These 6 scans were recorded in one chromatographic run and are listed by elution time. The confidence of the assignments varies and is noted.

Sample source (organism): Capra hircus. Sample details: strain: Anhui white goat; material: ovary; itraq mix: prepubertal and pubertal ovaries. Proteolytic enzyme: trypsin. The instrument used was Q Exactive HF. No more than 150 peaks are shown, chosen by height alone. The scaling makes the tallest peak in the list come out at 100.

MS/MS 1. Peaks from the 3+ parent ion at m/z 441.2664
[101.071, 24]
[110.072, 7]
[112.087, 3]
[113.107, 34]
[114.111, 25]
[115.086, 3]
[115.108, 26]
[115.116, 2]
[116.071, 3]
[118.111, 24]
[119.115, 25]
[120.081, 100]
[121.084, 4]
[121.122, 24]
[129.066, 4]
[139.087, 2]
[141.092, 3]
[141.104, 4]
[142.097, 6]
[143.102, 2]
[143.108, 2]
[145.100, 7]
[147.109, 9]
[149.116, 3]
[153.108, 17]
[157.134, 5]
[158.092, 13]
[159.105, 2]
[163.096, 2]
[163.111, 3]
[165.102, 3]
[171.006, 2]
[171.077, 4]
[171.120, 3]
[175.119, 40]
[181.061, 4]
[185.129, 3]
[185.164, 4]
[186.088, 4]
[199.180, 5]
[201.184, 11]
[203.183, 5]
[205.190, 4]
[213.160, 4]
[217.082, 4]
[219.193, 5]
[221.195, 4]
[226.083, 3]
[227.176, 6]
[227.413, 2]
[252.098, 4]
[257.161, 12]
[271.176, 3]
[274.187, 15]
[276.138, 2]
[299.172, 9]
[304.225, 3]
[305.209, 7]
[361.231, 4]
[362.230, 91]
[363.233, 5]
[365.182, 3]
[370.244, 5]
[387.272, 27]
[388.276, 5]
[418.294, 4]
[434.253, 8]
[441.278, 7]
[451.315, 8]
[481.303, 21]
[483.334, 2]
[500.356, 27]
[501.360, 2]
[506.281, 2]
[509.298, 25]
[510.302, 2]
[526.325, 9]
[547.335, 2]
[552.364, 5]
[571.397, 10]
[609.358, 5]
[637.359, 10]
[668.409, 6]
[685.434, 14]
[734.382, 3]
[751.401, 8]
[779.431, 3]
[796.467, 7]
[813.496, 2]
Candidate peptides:
1) [iTRAQ8plex]-GFQNALIVR (prob. 0.99)
Identified fragments:
m/z 362.230: b(1)
m/z 175.119: y(1)
m/z 113.107: reporter ion
m/z 500.356: y(4)
m/z 387.272: y(3)
m/z 115.108: reporter ion
m/z 509.298: b(2)
m/z 114.111: reporter ion
m/z 119.115: reporter ion
m/z 118.111: reporter ion
m/z 121.122: reporter ion
m/z 101.071: immonium Q
m/z 481.303: a(2)
m/z 274.187: y(2)
m/z 685.434: y(6)
m/z 158.092: y(1)-NH3
m/z 257.161: y(2)-NH3
m/z 637.359: b(3)
m/z 571.397: y(5)
m/z 299.172: internal NAL
m/z 751.401: b(4)
m/z 796.467: y(7)-NH3
m/z 227.176: internal LI
m/z 668.409: y(6)-NH3
m/z 388.276: y(3) M+1
m/z 363.233: b(1) M+1
m/z 609.358: a(3)
m/z 199.180: internal LI-CO
m/z 370.244: y(3)-NH3
m/z 157.134: internal AL-CO
m/z 213.160: internal IV
m/z 185.164: internal IV-CO
m/z 186.088: internal NA
m/z 112.087: immonium R-NH3
m/z 734.382: b(4)-NH3
m/z 185.129: internal AL
m/z 813.496: y(7)
m/z 501.360: y(4) M+1
m/z 483.334: y(4)-NH3
m/z 115.116: reporter ion
m/z 510.302: b(2) M+1

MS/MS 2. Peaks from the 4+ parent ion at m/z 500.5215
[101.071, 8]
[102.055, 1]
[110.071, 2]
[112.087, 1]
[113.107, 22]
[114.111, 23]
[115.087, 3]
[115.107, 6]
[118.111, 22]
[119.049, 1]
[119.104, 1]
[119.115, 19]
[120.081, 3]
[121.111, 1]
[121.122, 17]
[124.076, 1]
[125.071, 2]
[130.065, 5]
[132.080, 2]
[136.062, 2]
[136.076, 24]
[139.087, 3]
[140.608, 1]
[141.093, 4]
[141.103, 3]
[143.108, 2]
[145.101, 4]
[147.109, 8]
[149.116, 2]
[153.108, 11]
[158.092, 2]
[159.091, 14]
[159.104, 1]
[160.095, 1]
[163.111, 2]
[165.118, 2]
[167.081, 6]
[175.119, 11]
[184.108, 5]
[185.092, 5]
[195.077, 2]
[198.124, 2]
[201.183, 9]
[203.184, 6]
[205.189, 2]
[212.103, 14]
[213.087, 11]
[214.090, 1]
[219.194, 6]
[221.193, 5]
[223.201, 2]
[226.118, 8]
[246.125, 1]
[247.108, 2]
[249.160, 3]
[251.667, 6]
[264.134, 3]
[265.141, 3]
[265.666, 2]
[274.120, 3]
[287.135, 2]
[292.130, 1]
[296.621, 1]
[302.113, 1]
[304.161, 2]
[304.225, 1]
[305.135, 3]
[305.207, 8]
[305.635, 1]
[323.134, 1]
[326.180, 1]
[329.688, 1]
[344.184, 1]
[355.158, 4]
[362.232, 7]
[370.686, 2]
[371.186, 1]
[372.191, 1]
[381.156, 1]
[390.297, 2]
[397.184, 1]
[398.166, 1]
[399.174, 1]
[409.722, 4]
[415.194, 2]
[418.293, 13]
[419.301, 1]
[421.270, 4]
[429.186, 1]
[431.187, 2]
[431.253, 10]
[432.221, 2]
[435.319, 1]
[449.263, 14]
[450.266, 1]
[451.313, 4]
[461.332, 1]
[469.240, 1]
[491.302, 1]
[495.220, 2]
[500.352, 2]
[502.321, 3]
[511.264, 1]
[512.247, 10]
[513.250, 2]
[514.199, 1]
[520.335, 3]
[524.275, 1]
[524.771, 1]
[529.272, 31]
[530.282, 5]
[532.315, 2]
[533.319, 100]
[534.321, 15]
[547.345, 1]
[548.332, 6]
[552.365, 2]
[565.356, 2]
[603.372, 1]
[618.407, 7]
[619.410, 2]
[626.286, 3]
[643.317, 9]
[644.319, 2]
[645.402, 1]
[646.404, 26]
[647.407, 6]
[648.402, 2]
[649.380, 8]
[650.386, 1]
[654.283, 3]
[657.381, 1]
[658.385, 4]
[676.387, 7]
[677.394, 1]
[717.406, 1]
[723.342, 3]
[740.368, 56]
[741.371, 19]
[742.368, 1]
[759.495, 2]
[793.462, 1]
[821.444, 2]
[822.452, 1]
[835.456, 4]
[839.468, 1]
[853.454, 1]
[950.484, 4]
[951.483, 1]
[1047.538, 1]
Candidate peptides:
1) [iTRAQ8plex]-GSVQYLPDWD[Dehydrated]TK[iTRAQ8plex] (prob. 0.65)
2) [iTRAQ8plex]-GSVQYLPDWDT[Dehydrated]K[iTRAQ8plex] (prob. 0.10)
3) [iTRAQ8plex]-GSVQYLPD[Dehydrated]WDTK[iTRAQ8plex] (prob. 0.10)
Identified fragments, assuming the first:
m/z 136.076: immonium Y
m/z 114.111: reporter ion
m/z 118.111: reporter ion
m/z 113.107: reporter ion
m/z 119.115: reporter ion
m/z 121.122: reporter ion
m/z 449.263: b(2)
m/z 159.091: immonium W
m/z 431.253: b(2)-H2O
m/z 649.380: y(3)
m/z 101.071: immonium Q
m/z 362.232: b(1)
m/z 676.387: b(4)
m/z 548.332: b(3)
m/z 115.107: reporter ion
m/z 451.313: y(1)
m/z 658.385: b(4)-H2O
m/z 421.270: a(2)
m/z 835.456: y(4)
m/z 950.484: y(5)
m/z 409.722: y(4)-NH3^2+
m/z 520.335: a(3)
m/z 552.365: y(2)
m/z 821.444: b(5)-H2O
m/z 119.104: reporter ion
m/z 677.394: b(4) M+1
m/z 450.266: b(2) M+1
m/z 121.111: reporter ion
m/z 650.386: y(3) M+1
m/z 951.483: y(5) M+1
m/z 822.452: b(5)-H2O M+1
m/z 524.275: y(6)^2+
m/z 1047.538: y(6)
m/z 160.095: immonium W M+1

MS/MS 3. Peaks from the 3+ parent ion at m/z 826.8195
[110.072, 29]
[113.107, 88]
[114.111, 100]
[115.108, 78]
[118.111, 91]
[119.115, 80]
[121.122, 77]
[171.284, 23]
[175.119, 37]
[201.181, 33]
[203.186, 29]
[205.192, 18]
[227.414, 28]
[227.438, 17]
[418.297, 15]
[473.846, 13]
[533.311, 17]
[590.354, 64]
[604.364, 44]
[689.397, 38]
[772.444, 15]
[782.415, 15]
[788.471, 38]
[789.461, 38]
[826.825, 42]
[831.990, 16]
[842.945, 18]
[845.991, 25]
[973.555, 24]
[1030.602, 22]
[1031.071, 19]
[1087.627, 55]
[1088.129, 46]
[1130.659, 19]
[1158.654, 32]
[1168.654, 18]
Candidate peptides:
1) [iTRAQ8plex]-LD[Carbamidomethyl]K[iTRAQ8plex]GQIQEIVLVGGSTR (prob. 0.75)
Identified fragments:
m/z 114.111: reporter ion
m/z 118.111: reporter ion
m/z 113.107: reporter ion
m/z 119.115: reporter ion
m/z 115.108: reporter ion
m/z 121.122: reporter ion
m/z 590.354: b(2)
m/z 604.364: b(5)^2+
m/z 826.825: precursor^3+
m/z 789.461: b(8)^2+
m/z 788.471: y(8)
m/z 689.397: y(7)
m/z 175.119: y(1)
m/z 1158.654: y(11)
m/z 845.991: b(9)^2+
m/z 1030.602: y(10)
m/z 1031.071: y(16)^2+
m/z 418.297: b(1)

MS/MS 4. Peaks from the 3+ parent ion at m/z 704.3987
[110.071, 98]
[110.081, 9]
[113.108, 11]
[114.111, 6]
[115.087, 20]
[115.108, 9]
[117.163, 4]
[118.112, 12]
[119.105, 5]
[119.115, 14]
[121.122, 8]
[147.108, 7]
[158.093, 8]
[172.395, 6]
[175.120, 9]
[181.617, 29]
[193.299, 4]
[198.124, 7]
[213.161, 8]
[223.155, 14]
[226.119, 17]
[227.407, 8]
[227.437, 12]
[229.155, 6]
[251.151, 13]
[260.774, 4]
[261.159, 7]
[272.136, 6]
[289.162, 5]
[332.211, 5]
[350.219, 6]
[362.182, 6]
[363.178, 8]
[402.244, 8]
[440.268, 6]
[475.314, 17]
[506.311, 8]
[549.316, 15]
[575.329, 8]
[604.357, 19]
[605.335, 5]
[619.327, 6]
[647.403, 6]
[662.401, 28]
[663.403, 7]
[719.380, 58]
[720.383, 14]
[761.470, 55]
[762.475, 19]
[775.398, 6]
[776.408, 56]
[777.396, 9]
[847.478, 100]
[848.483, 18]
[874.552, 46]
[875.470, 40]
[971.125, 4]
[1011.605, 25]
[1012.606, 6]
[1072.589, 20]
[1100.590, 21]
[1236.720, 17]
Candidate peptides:
1) [iTRAQ8plex]-IE[Carbamidomethyl]DGVPQHLVLFLGGR (prob. 0.55)
Identified fragments:
m/z 847.478: a(5)
m/z 110.071: immonium H
m/z 719.380: b(3)
m/z 776.408: b(4)
m/z 761.470: y(7)
m/z 874.552: y(8)
m/z 875.470: b(5)
m/z 662.401: y(6)
m/z 1011.605: y(9)
m/z 1100.590: b(7)
m/z 1072.589: a(7)
m/z 762.475: y(7) M+1
m/z 604.357: b(2)
m/z 848.483: a(5) M+1
m/z 226.119: internal PQ
m/z 1236.720: y(11)
m/z 549.316: y(5)
m/z 223.155: internal HL-CO
m/z 119.115: reporter ion
m/z 720.383: b(3) M+1
m/z 251.151: internal HL
m/z 118.112: reporter ion
m/z 113.108: reporter ion
m/z 175.120: y(1)
m/z 115.108: reporter ion
m/z 575.329: internal PQHLV
m/z 363.178: internal PQH
m/z 213.161: internal LV
m/z 506.311: y(9)^2+
m/z 402.244: y(4)
m/z 121.122: reporter ion
m/z 158.093: y(1)-NH3
m/z 198.124: internal PQ-CO
m/z 663.403: y(6) M+1
m/z 261.159: internal LF
m/z 619.327: b(8)^2+
m/z 1012.606: y(9) M+1
m/z 350.219: internal HLV
m/z 114.111: reporter ion
m/z 272.136: y(3)-NH3
m/z 289.162: y(3)
m/z 119.105: reporter ion

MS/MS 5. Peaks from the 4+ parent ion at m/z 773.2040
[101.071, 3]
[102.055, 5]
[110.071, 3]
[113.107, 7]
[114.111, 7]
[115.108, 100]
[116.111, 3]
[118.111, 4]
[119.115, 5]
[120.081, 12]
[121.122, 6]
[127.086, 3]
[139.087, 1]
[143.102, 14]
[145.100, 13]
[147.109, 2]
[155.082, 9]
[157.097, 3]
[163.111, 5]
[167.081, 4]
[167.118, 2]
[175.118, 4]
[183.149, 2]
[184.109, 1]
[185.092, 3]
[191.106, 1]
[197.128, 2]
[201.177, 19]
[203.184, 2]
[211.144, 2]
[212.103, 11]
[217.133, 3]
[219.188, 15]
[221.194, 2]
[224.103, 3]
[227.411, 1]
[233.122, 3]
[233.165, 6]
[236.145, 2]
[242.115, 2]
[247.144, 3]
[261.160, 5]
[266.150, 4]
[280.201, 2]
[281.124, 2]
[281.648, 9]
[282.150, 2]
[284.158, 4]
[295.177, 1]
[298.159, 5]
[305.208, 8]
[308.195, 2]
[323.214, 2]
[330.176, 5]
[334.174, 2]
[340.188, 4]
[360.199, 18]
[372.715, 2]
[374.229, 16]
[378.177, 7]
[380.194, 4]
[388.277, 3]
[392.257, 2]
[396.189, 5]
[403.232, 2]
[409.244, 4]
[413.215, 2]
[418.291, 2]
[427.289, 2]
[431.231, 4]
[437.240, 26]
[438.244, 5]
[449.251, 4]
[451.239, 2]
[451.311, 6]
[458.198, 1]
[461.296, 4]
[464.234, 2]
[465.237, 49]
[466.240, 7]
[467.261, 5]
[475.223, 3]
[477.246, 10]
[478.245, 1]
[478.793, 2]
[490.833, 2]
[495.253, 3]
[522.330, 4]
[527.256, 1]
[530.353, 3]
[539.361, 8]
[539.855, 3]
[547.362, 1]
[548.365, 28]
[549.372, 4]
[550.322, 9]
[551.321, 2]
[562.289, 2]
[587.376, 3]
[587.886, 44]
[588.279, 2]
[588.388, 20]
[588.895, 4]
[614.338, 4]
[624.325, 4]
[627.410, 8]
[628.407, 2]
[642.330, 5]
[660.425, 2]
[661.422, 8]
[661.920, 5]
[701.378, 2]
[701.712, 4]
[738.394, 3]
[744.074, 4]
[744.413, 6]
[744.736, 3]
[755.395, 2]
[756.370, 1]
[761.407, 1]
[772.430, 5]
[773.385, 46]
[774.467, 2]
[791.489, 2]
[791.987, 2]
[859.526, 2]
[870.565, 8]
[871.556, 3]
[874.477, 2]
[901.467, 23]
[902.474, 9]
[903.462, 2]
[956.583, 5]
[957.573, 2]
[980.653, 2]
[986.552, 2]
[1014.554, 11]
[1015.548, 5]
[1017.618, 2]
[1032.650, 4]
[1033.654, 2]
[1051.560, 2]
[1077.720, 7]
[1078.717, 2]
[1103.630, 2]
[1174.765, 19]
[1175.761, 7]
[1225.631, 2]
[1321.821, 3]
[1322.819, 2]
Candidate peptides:
1) [iTRAQ8plex]-C[Carbamidomethyl]PPPELLGGPSVFIFPPK[iTRAQ8plex]PK[iTRAQ8plex] (prob. 0.90)
Identified fragments:
m/z 115.108: reporter ion
m/z 465.237: b(1)
m/z 587.886: y(5)^2+
m/z 548.365: y(2)
m/z 437.240: a(1)
m/z 588.388: y(5)^2+ M+1
m/z 1174.765: y(5)
m/z 305.208: cleaved tag
m/z 627.410: internal PPK[iTRAQ8plex]
m/z 661.422: y(6)^2+
m/z 539.361: y(4)^2+
m/z 114.111: reporter ion
m/z 1077.720: y(4)
m/z 466.240: b(1) M+1
m/z 1175.761: y(5) M+1
m/z 113.107: reporter ion
m/z 121.122: reporter ion
m/z 451.311: y(1)
m/z 119.115: reporter ion
m/z 661.920: y(6)^2+ M+1
m/z 102.055: immonium E
m/z 438.244: a(1) M+1
m/z 118.111: reporter ion
m/z 549.372: y(2) M+1
m/z 284.158: internal PSV
m/z 588.895: y(5)^2+ M+2
m/z 116.111: reporter ion
m/z 530.353: y(2)-H2O
m/z 1321.821: y(6)
m/z 738.394: b(4)-H2O
m/z 1322.819: y(6) M+1
m/z 562.289: b(2)
m/z 774.467: internal FPPK[iTRAQ8plex]
m/z 980.653: y(3)
m/z 1225.631: b(9)
m/z 334.174: internal SVF
m/z 791.987: y(8)^2+ M+1
m/z 490.833: y(3)^2+
m/z 791.489: y(8)^2+
m/z 1078.717: y(4) M+1
m/z 392.257: y(5)^3+
m/z 628.407: internal PPK[iTRAQ8plex] M+1

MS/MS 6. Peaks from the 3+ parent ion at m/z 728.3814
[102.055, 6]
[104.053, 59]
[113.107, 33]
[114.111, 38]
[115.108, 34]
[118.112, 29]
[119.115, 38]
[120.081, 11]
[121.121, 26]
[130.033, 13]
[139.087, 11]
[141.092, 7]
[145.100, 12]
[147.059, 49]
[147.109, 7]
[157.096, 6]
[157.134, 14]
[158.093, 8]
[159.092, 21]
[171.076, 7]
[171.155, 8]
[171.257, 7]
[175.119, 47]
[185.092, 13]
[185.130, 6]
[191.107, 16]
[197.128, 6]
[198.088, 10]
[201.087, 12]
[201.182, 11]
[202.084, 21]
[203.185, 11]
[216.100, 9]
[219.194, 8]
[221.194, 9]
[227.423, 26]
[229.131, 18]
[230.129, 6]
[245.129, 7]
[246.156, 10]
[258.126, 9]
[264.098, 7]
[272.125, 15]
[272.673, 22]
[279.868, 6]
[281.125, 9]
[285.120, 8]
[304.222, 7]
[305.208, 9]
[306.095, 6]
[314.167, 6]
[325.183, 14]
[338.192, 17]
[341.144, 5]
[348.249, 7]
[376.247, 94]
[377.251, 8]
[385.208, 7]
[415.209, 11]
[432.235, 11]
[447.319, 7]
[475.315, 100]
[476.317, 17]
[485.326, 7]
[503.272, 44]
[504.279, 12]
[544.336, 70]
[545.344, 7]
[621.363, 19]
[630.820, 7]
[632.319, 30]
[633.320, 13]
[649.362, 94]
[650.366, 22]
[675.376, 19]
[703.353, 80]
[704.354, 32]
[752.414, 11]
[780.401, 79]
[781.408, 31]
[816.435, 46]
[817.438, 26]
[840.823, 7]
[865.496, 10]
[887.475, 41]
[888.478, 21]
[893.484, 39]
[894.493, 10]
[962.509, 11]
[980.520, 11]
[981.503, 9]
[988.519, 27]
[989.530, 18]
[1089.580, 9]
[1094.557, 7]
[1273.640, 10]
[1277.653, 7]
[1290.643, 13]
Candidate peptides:
1) [iTRAQ8plex]-AVC[Propionamide]MLSNTTAIAEAWAR (prob. 0.90)
Identified fragments:
m/z 475.315: b(2)
m/z 649.362: b(3)
m/z 376.247: b(1)
m/z 703.353: y(6)
m/z 780.401: b(4)
m/z 104.053: immonium M
m/z 175.119: y(1)
m/z 816.435: y(7)
m/z 503.272: y(4)
m/z 887.475: y(8)
m/z 893.484: b(5)
m/z 114.111: reporter ion
m/z 119.115: reporter ion
m/z 115.108: reporter ion
m/z 113.107: reporter ion
m/z 704.354: y(6) M+1
m/z 781.408: b(4) M+1
m/z 632.319: y(5)
m/z 118.112: reporter ion
m/z 988.519: y(9)
m/z 121.121: reporter ion
m/z 817.438: y(7) M+1
m/z 650.366: b(3) M+1
m/z 159.092: immonium W
m/z 888.478: y(8) M+1
m/z 202.084: internal SN
m/z 621.363: a(3)
m/z 229.131: y(2)-NH3
m/z 989.530: y(9) M+1
m/z 476.317: b(2) M+1
m/z 272.125: internal AEA
m/z 157.134: internal AI-CO
m/z 633.320: y(5) M+1
m/z 1290.643: y(12)
m/z 201.087: internal AE
m/z 504.279: y(4) M+1
m/z 415.209: y(3)-NH3
m/z 980.520: b(6)
m/z 752.414: a(4)
m/z 432.235: y(3)
m/z 962.509: b(6)-H2O
m/z 1273.640: y(12)-NH3
m/z 894.493: b(5) M+1
m/z 246.156: y(2)
m/z 198.088: internal NT-H2O
m/z 865.496: a(5)
m/z 1089.580: y(10)
m/z 258.126: internal AW
m/z 216.100: internal NT
m/z 377.251: b(1) M+1
m/z 158.093: y(1)-NH3
m/z 348.249: a(1)
m/z 1094.557: b(7)
m/z 447.319: a(2)
m/z 245.129: internal ML
m/z 385.208: internal AIAE
m/z 306.095: internal C[Propionamide]M
m/z 185.130: internal AI
m/z 230.129: internal AW-CO
m/z 102.055: immonium E